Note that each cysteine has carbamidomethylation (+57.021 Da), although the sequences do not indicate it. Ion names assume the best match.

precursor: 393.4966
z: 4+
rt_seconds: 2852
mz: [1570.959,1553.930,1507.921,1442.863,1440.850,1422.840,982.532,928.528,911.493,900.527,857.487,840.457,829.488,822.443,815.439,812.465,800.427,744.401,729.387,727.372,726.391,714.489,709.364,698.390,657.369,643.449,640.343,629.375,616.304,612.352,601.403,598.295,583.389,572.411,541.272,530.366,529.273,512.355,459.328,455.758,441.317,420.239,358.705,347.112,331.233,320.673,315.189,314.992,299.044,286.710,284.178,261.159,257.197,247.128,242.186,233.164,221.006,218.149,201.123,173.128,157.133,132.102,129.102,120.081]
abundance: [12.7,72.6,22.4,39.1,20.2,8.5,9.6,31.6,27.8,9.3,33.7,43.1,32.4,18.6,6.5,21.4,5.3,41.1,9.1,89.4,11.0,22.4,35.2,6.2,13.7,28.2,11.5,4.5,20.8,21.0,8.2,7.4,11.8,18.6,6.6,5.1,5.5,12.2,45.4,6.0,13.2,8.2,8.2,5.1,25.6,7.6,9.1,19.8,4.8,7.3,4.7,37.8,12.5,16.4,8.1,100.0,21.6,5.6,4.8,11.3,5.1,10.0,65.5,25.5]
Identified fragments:
132.102 y1+
173.128 internal SL-CO
201.123 internal SL
242.186 internal LK
257.197 internal KK
286.710 y5++
320.673 b6-NH3++
331.233 y3+
420.239 b8-H2O++
441.317 y4-H2O+
455.758 b9-H2O++
459.328 y4+
541.272 b5-NH3+
572.411 y5+
612.352 b12-NH3++
629.375 a6+
640.343 b6-NH3+
643.449 y6+
657.369 b6+
714.489 y7+
726.391 b7-H2O+
727.372 b7-NH3+
744.401 b7+
829.488 a8+
840.457 b8-NH3+
857.487 b8+
900.527 a9+
911.493 b9-NH3+
928.528 b9+
982.532 b10-NH3+
1422.840 b14-NH3+
1442.863 y14+
1570.959 prec+
Ranked matches: {"KERSGVSLAALKKAL": 0.99}
Molecular formula: C69H127N21O20
Calculated mass: 1569.9566 Da
Matched intensity: 52%
Backbone bonds with an ion: 9 of 14
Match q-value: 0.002
Residues the ladder does not order: E2-V6, K13-A14

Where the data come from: This one is from Homo sapiens. The sample: strain: Jurkat; material: cells; health: T-cell acute lymphoblastic leukemia; treatment: lysis with sodium deoxycholate; dose: 0.25% (w/v); extract: HLA class I immunoprecipitation (W6/32); fraction: pooled even fractions. No enzymatic digestion preceded the measurement of these peptides. For these measurements the instrument was Orbitrap Fusion Lumos.